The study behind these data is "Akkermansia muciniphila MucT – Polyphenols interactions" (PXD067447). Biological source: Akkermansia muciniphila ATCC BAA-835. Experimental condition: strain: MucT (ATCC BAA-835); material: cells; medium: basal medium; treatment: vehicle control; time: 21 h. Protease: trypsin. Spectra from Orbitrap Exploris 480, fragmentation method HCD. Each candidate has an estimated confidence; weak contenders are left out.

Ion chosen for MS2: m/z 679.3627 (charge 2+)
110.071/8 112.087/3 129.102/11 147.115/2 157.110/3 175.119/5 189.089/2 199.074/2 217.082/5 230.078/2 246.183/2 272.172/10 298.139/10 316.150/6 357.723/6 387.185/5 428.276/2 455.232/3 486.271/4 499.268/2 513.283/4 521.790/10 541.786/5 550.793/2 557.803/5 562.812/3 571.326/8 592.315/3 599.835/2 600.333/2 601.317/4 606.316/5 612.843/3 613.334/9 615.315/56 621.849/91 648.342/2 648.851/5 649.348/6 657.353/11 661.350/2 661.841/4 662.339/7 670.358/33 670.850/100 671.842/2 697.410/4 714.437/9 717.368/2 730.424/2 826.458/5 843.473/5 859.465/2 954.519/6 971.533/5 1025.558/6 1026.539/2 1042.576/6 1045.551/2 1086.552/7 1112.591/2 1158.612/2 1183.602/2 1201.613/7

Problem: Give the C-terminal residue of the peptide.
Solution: Lysine, i.e. K.

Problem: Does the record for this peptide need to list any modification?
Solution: Modifications to report: none.

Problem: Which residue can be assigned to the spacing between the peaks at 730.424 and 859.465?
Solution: They sit 129.041 apart, and that matches glutamate (E) (residue mass 129.043).

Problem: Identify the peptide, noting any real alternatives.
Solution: DNLREALNREK (95%)

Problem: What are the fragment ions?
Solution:
147.12: y1
730.42: y6
859.47: y7
621.85: y10^2+
230.08: b2
499.27: b4
541.79: b9^2+
606.32: b10^2+
129.10: y1-H2O
612.84: y10-H2O^2+
613.33: y10-NH3^2+
455.23: b8-NH3^2+
670.36: parent-H2O^2+
670.85: parent-NH3^2+
513.28: internal-NLRE
112.09: immonium R-NH3

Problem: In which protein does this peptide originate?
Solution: Transcriptional repressor NrdR (nrdR, B2UQD6), residues 55 to 65.